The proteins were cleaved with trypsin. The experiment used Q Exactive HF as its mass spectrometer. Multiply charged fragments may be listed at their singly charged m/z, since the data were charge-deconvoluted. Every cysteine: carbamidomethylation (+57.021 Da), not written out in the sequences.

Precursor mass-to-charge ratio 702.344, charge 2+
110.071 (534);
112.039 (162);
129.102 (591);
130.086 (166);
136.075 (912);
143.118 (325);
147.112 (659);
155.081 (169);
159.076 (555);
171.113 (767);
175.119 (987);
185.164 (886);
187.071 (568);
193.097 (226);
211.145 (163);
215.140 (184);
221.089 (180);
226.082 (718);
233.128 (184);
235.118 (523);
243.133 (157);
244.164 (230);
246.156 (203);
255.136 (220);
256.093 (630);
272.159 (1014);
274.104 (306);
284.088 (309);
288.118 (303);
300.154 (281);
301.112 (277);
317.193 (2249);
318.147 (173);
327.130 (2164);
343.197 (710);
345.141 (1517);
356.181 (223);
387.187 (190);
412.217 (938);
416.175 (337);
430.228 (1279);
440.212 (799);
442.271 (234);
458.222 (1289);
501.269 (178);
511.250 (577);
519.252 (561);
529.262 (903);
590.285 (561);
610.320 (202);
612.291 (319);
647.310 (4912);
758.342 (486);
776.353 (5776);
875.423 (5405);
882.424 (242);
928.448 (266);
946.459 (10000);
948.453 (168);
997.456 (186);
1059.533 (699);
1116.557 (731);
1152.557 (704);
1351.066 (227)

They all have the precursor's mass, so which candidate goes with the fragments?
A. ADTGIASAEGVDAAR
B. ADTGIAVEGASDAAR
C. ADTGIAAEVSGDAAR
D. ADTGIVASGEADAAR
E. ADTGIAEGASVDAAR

Option B.

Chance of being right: 99%
Peak identities: 143.118 int GI-CO, 159.076 a2, 171.113 int GI, 175.119 y1, 187.071 b2, 246.156 y2, 256.093 int DTG-H2O, 272.159 int TGI, 274.104 int DTG, 288.118 b3, 300.154 int AVE, 317.193 y3, 327.130 b4-H2O, 343.197 int TGIA, 345.141 b4, 387.187 int DTGI, 430.228 a5, 440.212 b5-H2O, 458.222 b5, 501.269 a6, 511.250 b6-H2O, 519.252 y5, 529.262 b6, 590.285 y6, 610.320 b7-H2O, 647.310 y7, 758.342 y8-H2O, 776.353 y8, 875.423 y9, 928.448 y10-H2O, 946.459 y10, 1059.533 y11, 1116.557 y12